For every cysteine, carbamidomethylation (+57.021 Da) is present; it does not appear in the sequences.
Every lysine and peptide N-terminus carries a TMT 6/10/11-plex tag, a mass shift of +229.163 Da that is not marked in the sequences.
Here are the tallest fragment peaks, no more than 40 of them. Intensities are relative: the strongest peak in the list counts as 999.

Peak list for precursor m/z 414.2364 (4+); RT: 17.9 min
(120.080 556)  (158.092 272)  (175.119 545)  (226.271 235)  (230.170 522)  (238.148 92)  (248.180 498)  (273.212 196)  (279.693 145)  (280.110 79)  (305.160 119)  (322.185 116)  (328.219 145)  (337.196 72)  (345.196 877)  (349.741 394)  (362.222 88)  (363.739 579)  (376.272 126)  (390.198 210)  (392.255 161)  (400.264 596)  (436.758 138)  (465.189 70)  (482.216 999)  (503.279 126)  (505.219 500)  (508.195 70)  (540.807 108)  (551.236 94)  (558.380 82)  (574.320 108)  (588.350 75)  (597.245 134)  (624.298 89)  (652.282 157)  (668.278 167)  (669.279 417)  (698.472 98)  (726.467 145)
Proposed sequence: CIAAHQRPDK
Certainty: highly likely, 90%
Alternatives: none close
Share of listed intensity explained: 15% | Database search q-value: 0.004 | Organism: Homo sapiens | Residues the ladder does not order: Q6-R7, P8-D9
Peaks accounted for: 376.272 [y1]; 588.350 [y3]; 436.758 [y5++]; 337.196 [y6+++]; 540.807 [y7++]; 390.198 [b1]; 503.279 [b2]; 574.320 [b3]; 230.170 [intact tag]

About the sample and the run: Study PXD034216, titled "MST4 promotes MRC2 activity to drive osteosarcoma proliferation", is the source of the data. The sample was obtained from Homo sapiens. Recorded for this sample: strain: SaOS-2; material: osteosarcoma cells; tmt mix: MST4 overexpression and empty vector control, three replicates each. Proteolytic enzyme: trypsin. Mass spectrometer: Orbitrap Fusion. Fragmentation method: HCD.